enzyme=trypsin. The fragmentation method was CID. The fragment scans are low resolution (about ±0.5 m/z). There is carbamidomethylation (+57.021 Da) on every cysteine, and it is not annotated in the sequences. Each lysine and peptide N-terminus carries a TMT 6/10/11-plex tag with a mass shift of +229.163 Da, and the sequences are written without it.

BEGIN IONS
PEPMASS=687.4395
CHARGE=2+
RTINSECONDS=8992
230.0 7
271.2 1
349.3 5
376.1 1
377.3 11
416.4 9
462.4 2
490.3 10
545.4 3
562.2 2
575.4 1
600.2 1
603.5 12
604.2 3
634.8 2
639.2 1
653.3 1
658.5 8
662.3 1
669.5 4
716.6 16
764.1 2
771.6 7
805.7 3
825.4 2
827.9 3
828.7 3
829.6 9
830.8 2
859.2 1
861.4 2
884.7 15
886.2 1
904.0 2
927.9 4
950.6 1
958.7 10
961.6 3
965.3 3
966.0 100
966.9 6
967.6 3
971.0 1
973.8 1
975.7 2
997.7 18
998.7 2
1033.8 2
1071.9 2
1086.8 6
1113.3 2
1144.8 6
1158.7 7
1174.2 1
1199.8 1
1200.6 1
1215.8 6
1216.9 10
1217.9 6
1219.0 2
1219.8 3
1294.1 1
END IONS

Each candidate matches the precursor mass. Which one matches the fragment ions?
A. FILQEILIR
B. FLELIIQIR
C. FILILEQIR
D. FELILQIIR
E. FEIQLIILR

C - FILILEQIR. Tally of matched b and y ions: 9 for A, 8 for B, 14 for C, 5 for D and 5 for E.

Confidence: high
Assignments: a(1) = 349.3 | b(1) = 377.3 | y(3) = 416.4 | a(2) = 462.4 | b(2) = 490.3 | y(4) = 545.4 | b(3) = 603.5 | y(5) = 658.5 | b(4) = 716.6 | y(6) = 771.6 | b(5) = 829.6 | b(5) isotope = 830.8 | y(7) = 884.7 | b(6) = 958.7 | y(8) = 997.7 | y(8) isotope = 998.7 | b(7) = 1086.8